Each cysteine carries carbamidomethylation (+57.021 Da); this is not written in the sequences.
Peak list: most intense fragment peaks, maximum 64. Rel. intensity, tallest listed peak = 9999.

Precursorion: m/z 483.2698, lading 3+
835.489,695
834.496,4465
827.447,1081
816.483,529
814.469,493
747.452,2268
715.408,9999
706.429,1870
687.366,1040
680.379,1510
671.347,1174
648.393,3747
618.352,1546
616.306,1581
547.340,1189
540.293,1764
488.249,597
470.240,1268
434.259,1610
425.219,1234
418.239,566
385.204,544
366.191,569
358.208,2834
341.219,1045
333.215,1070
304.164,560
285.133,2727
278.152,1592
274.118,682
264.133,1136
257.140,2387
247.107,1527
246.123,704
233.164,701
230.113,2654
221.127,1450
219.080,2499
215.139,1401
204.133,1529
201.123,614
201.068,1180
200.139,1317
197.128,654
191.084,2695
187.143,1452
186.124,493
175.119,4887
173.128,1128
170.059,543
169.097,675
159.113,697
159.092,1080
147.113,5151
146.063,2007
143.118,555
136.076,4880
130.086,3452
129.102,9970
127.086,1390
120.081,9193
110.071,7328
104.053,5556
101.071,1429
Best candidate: QYLTQVPSLKDR
Estimated probability: 90%
Modifications: none
Formula: C64H106N18O20
Precursor error: +3.1 ppm
Matched intensity: 22%
Cleavages seen: 5 of 11
Taxon: Dreissena polymorpha
Observed mass: 1446.788 Da
Residues the ladder does not order: Q1-Q5, S8-L9, K10-D11
What each peak is:
a1	101.071
imm Y	136.076
y1	175.119
a2	264.133
b2-H2O	274.118
y6(2+)	358.208
y3	418.239
b4-H2O	488.249
b5-H2O	616.306
y5	618.352
y6	715.408
y7	814.469

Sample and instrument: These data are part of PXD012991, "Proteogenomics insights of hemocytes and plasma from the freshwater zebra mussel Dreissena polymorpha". Taxon: Dreissena polymorpha. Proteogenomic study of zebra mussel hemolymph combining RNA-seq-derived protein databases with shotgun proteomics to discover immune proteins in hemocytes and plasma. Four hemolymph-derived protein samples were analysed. Peptides were produced with trypsin as the protease. Instrument of acquisition: Q Exactive.